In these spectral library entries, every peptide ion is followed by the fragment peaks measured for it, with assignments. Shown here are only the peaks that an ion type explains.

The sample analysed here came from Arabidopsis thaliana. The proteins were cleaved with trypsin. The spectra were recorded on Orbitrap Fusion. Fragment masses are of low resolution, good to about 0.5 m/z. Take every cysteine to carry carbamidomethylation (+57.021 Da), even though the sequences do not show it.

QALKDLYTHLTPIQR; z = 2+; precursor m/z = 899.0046
175.21	902	y1
513.30	688	y4
614.29	443	y5
727.57	556	y6
864.67	653	y7
889.87	681	p-H2O++
1241.67	564	y10
1356.81	999	y11
Probability: 99%